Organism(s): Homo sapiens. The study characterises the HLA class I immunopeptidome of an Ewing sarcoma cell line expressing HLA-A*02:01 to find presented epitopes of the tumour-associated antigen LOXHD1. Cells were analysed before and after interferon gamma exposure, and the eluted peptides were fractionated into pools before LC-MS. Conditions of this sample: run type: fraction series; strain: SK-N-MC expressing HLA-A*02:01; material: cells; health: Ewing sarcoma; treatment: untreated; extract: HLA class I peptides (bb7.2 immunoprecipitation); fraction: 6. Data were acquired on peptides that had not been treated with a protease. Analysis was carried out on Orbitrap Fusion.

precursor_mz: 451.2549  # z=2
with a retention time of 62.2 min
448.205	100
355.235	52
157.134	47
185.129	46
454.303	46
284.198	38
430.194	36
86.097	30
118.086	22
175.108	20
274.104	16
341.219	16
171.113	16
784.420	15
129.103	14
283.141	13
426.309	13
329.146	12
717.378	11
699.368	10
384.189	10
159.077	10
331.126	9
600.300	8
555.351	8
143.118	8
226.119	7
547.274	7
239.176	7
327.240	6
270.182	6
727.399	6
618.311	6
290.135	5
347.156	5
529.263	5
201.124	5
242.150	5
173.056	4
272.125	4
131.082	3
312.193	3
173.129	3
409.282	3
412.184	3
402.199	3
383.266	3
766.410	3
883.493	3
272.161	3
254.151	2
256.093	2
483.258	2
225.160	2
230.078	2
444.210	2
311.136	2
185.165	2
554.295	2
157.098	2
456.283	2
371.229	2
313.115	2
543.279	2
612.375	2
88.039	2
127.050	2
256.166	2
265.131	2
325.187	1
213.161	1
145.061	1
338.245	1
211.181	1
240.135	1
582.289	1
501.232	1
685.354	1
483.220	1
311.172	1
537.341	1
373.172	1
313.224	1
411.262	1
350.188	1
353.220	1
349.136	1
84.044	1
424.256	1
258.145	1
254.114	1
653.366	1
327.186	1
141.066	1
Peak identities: y(1)+ +V at 118.09; y(2)+ +G at 175.11; y(3)+ +D at 290.14; y(4)+ +G at 347.16; y(5)+ +T at 448.21; y(6)+ +V at 547.27; y(7)+ +A at 618.31; y(8)+ +V at 717.38; b(2)+ +AI at 185.13; b(3)+ +V at 284.20; b(4)+ +A at 355.24; b(5)+ +V at 454.30; b(6)+ +T at 555.35; b(7)+ +G at 612.38; b(8)+ +D at 727.40; b(9)+ +G at 784.42; y(2)-H2O+ at 157.10; y(3)-H2O+ at 272.13; y(4)-H2O+ at 329.15; y(5)-H2O+ at 430.19; y(6)-H2O+ at 529.26; y(7)-H2O+ at 600.30; y(8)-H2O+ at 699.37; b(6)-H2O+ at 537.34; b(9)-H2O+ at 766.41; a(2)+ at 157.13; a(4)+ at 327.24; a(5)+ at 426.31; TG-CO internal at 131.08; TG-H2O internal at 141.07; VA-CO internal at 143.12; GD-CO internal at 145.06; TG internal at 159.08; VA internal at 171.11; GD internal at 173.06; VT-CO internal at 173.13; IV-CO internal at 185.17; VT internal at 201.12; IV internal at 213.16; GDG internal at 230.08; VTG-H2O internal at 240.14; AVT-H2O internal at 254.15; TGD-H2O internal at 256.09; VTG internal at 258.15; VAV internal at 270.18; AVT internal at 272.16; TGD internal at 274.10; TGDG internal at 331.13; VAVT internal at 371.23; VTGD internal at 373.17; IVAV internal at 383.27; imm L/I at 86.10; imm D at 88.04
Proposed sequence: AIVAVTGDGV - 99%
Modifications: none | Matched intensity: 84% | Bonds covered: 8 of 9 | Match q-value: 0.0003 | Precursor neutral mass: 900.495 Da | Order not fixed by the main ion series: A1-I2